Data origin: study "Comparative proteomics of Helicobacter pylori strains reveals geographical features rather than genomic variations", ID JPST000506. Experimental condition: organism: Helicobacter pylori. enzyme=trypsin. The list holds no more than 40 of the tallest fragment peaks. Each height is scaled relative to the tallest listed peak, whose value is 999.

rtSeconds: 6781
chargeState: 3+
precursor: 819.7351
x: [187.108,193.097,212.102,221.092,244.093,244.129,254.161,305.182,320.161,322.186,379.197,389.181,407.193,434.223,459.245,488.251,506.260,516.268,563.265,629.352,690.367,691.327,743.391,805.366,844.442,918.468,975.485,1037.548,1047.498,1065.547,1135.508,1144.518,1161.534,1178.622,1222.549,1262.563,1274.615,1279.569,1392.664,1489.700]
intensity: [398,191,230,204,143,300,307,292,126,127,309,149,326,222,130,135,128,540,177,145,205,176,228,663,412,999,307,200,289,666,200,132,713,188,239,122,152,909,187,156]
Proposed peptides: {"RPHAIDEVFIGSC[Carbamidomethyl]MTNIGHFR": "99%"}
Modified residues: carbamidomethylation on C13
Monoisotopic mass: 2456.1842 Da
Bond coverage: 14 of 20
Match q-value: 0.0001
Species: Helicobacter pylori
Observed mass: 2456.183 Da
Order taken from the database: R1-P2, H3-D6, E7-V8, F20-R21
Marked peaks: [(322.19, "y2"), (459.25, "y3"), (516.27, "y4"), (629.35, "y5"), (743.39, "y6"), (844.44, "y7"), (975.49, "y8"), (488.25, "y8++"), (1135.51, "y9"), (1222.55, "y10"), (1279.57, "y11"), (1392.66, "y12"), (254.16, "b2"), (690.37, "b6"), (918.47, "b8"), (1065.55, "b9"), (1178.62, "b10"), (187.11, "b3-H2O++"), (1037.55, "a9")]